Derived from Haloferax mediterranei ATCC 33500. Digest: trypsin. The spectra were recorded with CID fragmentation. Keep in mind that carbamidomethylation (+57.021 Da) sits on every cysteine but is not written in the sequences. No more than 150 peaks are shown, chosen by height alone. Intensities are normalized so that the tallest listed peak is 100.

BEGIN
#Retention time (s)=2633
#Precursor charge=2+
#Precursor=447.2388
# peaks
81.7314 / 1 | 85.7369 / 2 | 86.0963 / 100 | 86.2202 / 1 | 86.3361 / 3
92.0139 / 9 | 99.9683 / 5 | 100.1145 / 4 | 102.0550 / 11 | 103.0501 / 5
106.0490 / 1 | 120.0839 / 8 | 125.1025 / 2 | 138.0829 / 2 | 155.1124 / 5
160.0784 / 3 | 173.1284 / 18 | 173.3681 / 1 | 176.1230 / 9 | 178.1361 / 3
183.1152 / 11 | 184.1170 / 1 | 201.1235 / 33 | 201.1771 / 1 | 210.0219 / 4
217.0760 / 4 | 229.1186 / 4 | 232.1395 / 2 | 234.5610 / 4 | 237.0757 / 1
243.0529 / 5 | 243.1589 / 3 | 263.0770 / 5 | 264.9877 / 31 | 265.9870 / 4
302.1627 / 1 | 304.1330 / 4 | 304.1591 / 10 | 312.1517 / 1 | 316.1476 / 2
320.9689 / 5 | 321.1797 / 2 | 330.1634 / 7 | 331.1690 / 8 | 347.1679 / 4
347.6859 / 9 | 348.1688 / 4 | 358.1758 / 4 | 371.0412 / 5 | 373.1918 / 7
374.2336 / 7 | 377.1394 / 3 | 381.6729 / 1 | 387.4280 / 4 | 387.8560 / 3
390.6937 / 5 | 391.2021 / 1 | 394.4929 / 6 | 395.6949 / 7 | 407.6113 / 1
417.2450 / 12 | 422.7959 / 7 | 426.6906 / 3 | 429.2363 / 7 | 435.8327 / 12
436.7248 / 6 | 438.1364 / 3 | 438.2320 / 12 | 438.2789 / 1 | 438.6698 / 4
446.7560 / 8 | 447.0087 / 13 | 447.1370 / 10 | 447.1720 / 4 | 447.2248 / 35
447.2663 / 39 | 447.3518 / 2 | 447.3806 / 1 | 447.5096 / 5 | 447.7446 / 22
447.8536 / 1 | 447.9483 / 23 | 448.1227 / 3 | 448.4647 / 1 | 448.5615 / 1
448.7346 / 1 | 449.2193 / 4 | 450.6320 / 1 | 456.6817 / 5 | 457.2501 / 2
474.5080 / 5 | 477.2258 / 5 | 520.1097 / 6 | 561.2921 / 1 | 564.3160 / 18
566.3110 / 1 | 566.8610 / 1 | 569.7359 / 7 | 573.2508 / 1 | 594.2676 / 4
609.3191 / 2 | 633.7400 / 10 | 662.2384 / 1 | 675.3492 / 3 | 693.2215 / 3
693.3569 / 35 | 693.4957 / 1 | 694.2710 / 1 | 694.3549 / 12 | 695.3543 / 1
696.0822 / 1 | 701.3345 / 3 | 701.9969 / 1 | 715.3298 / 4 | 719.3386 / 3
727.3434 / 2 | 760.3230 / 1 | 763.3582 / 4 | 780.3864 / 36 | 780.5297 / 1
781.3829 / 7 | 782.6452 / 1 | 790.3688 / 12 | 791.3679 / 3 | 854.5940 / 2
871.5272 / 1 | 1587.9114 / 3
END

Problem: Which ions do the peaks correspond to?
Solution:
- 304.1591: y2 +ER
- 417.2450: y3 +L
- 564.3160: y4 +F
- 693.3569: y5 +E
- 780.3864: y6 +S
- 390.6937: y6 2+
- 201.1235: b2 +LS
- 330.1634: b3 +E
- 477.2258: b4 +F
- 675.3492: y5-H2O
- 763.3582: y6-NH3
- 183.1152: b2-H2O
- 312.1517: b3-H2O
- 701.3345: b6-H2O
- 173.1284: a2
- 438.2320: precursor-H2O 2+
- 86.0963: imm(L/I)
- 102.0550: imm(E)
- 184.1170: b2-H2O isotope
- 694.3549: y5 isotope
- 695.3543: y5 2nd isotope
- 781.3829: y6 isotope

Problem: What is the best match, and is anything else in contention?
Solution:
1) LSEFLER: very strong, 98%